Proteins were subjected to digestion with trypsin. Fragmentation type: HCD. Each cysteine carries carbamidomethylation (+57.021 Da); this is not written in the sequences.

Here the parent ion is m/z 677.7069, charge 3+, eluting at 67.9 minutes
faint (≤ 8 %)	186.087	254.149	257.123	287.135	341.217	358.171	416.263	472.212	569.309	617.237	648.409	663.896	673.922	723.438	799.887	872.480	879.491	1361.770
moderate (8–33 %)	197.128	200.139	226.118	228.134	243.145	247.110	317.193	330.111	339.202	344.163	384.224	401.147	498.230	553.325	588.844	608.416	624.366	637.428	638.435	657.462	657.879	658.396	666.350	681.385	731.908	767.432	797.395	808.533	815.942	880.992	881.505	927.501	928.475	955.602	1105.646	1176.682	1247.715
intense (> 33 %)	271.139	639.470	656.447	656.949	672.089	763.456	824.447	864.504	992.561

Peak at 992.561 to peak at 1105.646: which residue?
The interval measures 113.085 and matches leucine or isoleucine (L/I), residue mass 113.084.

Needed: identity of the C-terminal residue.
That is arginine (R).

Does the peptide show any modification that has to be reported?
Yes. Modification(s): carbamylation on the N-terminus.

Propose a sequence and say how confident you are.
(carb)-NLINATNAALQTPLHVAAR (prob. 99%)

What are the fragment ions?
317.193 (y3+), 416.263 (y4+), 553.325 (y5+), 763.456 (y7+), 864.504 (y8+), 992.561 (y9+), 1105.646 (y10+), 1176.682 (y11+), 588.844 (y11++), 1247.715 (y12+), 624.366 (y12++), 1361.770 (y13+), 681.385 (y13++), 731.908 (y14++), 767.432 (y15++), 824.447 (y16++), 880.992 (y17++), 271.139 (b2+), 384.224 (b3+), 569.309 (b5+), 815.942 (y16-NH3++), 872.480 (y17-NH3++), 243.145 (a2+), 186.087 (internal NA), 200.139 (internal IN-CO), 228.134 (internal IN), 257.123 (internal NAA), 287.135 (internal NAT), 341.217 (internal LIN), 358.171 (internal ATNA)

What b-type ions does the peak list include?
b2, b3 and b5.

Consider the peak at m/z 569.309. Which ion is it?
The peak at m/z 569.309 is assigned to b5+, which represents the first 5 residues (NLINA), charge 1+.

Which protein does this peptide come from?
Serine/threonine-protein phosphatase 6 regulatory ankyrin repeat subunit A (ANKRD28, O15084), residues 917 to 935.